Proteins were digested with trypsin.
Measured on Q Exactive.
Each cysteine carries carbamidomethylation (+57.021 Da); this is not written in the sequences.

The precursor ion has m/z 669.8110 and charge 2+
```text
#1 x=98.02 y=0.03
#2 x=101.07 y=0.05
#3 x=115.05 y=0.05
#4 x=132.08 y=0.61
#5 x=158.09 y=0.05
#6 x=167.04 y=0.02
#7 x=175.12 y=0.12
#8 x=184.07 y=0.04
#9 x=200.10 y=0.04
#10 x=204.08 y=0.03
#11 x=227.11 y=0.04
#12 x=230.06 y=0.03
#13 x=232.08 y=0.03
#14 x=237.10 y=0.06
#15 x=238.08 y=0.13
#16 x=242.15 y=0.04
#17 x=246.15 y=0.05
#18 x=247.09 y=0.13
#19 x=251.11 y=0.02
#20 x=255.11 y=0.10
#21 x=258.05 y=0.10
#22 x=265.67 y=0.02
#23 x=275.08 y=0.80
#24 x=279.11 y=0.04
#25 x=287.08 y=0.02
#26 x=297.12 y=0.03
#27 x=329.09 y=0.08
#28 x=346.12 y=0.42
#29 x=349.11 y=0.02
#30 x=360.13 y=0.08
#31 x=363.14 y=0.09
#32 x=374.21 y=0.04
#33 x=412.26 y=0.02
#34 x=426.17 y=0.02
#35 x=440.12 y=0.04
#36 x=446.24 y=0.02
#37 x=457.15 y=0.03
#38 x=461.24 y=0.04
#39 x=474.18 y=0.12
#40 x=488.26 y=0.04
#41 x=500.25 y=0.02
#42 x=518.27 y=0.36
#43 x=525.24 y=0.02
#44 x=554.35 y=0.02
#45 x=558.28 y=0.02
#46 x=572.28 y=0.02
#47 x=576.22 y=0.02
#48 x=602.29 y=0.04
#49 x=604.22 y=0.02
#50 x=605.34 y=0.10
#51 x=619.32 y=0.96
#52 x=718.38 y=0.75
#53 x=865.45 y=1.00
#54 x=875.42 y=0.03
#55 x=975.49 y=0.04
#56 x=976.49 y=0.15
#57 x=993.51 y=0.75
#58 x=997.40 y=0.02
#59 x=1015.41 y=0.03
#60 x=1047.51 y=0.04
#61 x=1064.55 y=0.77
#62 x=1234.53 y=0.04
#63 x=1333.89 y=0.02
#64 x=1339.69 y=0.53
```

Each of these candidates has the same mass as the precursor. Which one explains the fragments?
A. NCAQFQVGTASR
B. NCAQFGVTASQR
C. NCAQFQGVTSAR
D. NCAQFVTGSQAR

D - NCAQFVTGSQAR.

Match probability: 90%
Interpreted peaks:
mz,ion
101.07,immonium Q
158.09,y1-NH3+
175.12,y1+
200.10,int AQ
204.08,int CA-CO
232.08,int CA
246.15,y2+
247.09,a2+
258.05,b2-NH3+
275.08,b2+
329.09,b3-NH3+
346.12,b3+
360.13,int CAQ
374.21,y3+
457.15,b4-NH3+
461.24,y4+
474.18,b4+
488.26,y9-H2O++
500.25,y5-H2O+
518.27,y5+
604.22,b5-NH3+
619.32,y6+
718.38,y7+
865.45,y8+
976.49,y9-NH3+
993.51,y9+
1047.51,y10-NH3+
1064.55,y10+